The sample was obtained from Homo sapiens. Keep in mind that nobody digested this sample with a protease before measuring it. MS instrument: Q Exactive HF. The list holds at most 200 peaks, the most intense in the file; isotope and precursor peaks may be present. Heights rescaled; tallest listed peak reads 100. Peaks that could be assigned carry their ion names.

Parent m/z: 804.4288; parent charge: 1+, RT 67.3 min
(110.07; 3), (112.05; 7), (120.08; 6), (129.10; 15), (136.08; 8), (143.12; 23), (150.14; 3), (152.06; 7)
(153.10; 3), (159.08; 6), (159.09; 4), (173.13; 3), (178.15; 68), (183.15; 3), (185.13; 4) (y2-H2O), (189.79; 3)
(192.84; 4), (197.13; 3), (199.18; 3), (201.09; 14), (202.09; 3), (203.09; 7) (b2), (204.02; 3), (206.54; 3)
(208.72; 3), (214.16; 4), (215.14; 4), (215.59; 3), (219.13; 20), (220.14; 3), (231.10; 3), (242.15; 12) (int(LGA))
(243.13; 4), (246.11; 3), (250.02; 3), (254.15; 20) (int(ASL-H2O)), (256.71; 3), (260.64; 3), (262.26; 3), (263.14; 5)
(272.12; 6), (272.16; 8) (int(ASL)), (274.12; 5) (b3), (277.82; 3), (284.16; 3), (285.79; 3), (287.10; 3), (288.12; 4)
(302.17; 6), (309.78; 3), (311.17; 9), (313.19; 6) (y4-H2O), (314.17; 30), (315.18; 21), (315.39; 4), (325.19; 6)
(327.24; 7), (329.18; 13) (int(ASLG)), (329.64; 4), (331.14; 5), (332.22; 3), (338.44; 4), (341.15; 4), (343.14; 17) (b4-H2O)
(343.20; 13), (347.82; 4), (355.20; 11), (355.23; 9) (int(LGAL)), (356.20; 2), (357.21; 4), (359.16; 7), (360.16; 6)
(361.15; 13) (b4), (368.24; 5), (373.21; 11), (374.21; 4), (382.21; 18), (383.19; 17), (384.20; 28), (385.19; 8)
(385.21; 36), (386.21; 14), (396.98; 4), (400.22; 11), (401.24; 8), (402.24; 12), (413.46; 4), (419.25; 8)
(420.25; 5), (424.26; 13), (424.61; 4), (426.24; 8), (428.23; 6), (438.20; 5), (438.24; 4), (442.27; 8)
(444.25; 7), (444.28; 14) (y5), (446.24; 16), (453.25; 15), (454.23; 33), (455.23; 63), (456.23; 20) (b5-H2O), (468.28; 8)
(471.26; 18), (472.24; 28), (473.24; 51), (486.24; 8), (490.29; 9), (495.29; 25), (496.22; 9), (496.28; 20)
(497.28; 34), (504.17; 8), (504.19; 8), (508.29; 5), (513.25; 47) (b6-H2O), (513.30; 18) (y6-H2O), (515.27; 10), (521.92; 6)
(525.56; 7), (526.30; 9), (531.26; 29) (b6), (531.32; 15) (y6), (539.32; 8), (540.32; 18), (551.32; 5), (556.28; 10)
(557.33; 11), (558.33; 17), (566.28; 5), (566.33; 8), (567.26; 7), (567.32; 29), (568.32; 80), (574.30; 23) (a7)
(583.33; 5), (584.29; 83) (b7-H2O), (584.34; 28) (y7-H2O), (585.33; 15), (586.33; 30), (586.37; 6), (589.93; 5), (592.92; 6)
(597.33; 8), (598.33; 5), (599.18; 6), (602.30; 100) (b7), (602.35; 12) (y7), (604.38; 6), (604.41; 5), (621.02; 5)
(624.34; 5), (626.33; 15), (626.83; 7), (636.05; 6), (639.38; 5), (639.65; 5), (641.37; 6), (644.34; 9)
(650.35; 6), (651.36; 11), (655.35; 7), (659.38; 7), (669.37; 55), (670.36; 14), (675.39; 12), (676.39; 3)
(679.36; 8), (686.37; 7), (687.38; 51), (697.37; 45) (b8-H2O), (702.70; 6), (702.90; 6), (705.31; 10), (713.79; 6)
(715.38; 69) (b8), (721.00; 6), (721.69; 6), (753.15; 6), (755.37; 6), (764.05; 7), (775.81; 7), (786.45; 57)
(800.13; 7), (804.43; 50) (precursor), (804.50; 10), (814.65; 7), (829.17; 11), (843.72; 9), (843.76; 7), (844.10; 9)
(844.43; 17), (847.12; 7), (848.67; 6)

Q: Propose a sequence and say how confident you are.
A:
  AMASLGALA, probability 99%